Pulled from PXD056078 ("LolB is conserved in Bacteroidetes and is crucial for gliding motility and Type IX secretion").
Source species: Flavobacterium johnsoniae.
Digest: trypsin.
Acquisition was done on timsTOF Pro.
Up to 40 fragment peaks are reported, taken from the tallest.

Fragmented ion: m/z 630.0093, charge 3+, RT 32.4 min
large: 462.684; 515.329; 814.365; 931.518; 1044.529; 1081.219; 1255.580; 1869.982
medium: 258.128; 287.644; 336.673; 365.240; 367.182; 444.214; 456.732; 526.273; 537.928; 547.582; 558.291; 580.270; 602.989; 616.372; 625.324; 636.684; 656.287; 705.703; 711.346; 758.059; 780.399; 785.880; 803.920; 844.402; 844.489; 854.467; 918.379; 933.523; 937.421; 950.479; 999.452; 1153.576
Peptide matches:
* M(ox)KPNTQQLSDLTIQVR [0.90]
Modifications: oxidation on M1
Elemental formula: C79H138N24O27S
Calculated monoisotopic mass: 1886.9884 Da
Precursor mass error: +9.4 ppm
Backbone bonds with an ion: 6 of 15
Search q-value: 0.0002
Measured neutral mass: 1887.006 Da
Order not fixed by the main ion series: M1-Q7, I13-R16
Peak identities: 258.128 is b(2)-H2O, 365.240 is y(6)++, 515.329 is y(4), 580.270 is b(10)++, 616.372 is y(5), 780.399 is b(7)-CH4SO, 844.402 is b(7), 844.489 is y(7), 931.518 is y(8), 1044.529 is b(9), 1255.580 is b(11)-NH3